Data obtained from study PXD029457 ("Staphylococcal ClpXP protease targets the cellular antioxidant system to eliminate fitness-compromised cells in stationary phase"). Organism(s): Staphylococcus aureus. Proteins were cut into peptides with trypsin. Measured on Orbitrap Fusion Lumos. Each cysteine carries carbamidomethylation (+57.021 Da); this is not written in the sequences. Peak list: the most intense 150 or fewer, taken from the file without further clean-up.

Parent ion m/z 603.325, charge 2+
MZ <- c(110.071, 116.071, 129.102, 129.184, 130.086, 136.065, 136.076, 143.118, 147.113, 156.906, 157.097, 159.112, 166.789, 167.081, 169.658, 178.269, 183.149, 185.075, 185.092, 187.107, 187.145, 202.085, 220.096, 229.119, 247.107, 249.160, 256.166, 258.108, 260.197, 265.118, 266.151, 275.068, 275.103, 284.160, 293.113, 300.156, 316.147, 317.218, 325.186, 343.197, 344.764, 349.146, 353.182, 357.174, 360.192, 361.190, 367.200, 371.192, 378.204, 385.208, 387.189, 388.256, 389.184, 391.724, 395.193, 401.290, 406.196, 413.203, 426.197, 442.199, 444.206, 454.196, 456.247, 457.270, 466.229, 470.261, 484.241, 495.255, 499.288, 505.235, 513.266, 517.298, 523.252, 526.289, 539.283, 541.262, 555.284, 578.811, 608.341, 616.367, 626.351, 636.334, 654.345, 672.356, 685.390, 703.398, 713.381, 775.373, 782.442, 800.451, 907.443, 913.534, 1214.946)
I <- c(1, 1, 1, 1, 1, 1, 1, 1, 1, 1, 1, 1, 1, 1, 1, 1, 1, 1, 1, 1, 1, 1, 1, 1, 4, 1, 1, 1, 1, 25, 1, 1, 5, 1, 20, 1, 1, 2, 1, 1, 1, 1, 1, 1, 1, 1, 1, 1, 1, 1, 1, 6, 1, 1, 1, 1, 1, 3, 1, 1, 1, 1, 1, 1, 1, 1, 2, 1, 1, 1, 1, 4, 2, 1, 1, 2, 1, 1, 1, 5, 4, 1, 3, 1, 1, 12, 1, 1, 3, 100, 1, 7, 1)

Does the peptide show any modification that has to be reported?
No reportable modification.

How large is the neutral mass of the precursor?
1204.635 Da, i.e. (m/z − 1.00728) × 2.

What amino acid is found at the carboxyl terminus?
K = lysine.

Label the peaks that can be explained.
  147.113 y1 +K
  260.197 y2 +L
  317.218 y3 +G
  388.256 y4 +A
  517.298 y5 +E
  616.367 y6 +V
  703.398 y7 +S
  800.451 y8 +P
  913.534 y9 +I
  457.270 y9^2+
  293.113 b2 +EY
  406.196 b3 +I
  129.102 y1-H2O
  130.086 y1-NH3
  499.288 y5-H2O
  685.390 y7-H2O
  343.197 y7-H2O^2+
  782.442 y8-H2O
  391.724 y8-H2O^2+
  275.103 b2-H2O
  265.118 a2
  378.204 a3
  157.097 PS-CO internal
  159.112 SV-CO internal
  167.081 PS-H2O internal
  185.092 PS internal
  187.107 SV internal
  229.119 VE internal
  258.108 EAG internal
  266.151 PSV-H2O internal
  284.160 PSV internal
  300.156 VEA internal
  357.174 VEAG internal
  371.192 EAGL internal
  387.189 SVEA internal
  413.203 PSVE internal
  484.241 PSVEA internal
  541.262 PSVEAG internal
  136.076 imm(Y)

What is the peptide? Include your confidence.
- EYIPSVEAGLK	99%

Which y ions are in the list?
y1, y2, y3, y4, y5, y6, y7, y8 and y9.

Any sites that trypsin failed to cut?
Missed sites: 0.

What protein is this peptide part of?
Elongation factor G (fusA, P68790), residues 536 to 546.